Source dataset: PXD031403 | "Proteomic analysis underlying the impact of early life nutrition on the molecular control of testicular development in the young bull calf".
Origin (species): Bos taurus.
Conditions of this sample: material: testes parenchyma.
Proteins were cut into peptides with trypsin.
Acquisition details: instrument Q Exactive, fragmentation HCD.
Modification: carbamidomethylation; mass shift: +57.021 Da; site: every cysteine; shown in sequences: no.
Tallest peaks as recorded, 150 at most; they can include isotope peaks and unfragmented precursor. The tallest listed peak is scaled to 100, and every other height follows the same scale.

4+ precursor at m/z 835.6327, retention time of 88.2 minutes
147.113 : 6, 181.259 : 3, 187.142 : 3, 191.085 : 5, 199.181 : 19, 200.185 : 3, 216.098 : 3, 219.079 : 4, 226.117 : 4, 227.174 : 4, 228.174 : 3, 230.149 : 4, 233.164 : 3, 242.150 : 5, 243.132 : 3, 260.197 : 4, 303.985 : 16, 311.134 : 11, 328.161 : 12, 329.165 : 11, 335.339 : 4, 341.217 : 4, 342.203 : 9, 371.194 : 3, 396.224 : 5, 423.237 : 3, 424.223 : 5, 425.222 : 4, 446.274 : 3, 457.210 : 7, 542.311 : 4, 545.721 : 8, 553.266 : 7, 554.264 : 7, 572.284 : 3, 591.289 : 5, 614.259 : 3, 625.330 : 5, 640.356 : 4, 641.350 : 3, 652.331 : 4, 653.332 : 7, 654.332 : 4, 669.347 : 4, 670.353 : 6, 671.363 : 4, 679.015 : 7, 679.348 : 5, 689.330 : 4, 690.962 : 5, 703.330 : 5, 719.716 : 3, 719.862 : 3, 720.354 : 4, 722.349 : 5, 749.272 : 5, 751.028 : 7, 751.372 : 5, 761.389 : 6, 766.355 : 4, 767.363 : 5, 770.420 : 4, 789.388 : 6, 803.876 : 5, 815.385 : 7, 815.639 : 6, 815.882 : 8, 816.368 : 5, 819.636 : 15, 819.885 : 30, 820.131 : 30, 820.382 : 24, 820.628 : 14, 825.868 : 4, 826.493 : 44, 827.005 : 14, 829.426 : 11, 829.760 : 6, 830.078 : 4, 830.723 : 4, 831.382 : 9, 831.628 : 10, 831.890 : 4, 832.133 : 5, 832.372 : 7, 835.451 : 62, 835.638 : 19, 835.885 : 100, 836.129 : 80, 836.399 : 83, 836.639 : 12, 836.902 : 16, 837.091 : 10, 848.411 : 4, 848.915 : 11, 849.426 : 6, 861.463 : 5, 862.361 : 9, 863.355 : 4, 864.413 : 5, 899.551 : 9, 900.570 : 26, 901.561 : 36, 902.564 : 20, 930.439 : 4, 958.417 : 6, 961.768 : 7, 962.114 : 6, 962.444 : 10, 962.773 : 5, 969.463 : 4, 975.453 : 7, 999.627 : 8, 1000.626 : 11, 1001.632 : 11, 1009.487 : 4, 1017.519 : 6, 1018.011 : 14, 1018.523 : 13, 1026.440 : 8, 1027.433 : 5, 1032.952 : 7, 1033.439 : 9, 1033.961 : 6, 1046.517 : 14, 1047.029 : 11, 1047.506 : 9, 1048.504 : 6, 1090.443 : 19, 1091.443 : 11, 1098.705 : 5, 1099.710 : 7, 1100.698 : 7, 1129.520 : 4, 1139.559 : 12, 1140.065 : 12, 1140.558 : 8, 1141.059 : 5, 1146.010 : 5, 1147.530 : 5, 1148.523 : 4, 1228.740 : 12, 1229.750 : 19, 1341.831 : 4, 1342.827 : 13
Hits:
  M[Oxidation]ADKDGDLIATKEEFTAFLHPEEYDYM[Oxidation]K - 90%
Mods: oxidation on M1 and oxidation on M27
Molecular formula: C148H219N33O51S2
Calculated monoisotopic mass: 3338.4999 Da
Matched intensity: 18%
Backbone bonds with an ion: 11 of 27
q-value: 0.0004
Species: Bos taurus
Observed mass: 3338.502 Da
Annotation:
147.113 y1
191.085 a2
219.079 b2
230.149 y2-CH4SO
457.210 y3
545.721 y8 2+
614.259 y9 2+
749.272 b7
767.363 b14 2+
819.636 prec-CH4SO 4+
819.885 prec-CH4SO 4+ M+1
820.131 prec-CH4SO 4+ M+2
820.382 prec-CH4SO 4+ M+3
831.382 prec-NH3 4+
831.628 prec-NH3 4+ M+1
832.372 b15-NH3 2+
862.361 b8
864.413 y21 3+
958.417 b9-NH3
961.768 b25 3+
975.453 b9
1026.440 y8-CH4SO
1032.952 y16 2+
1090.443 y8
1091.443 y8 M+1
1129.520 b11-H2O
1147.530 b11
1148.523 b11 M+1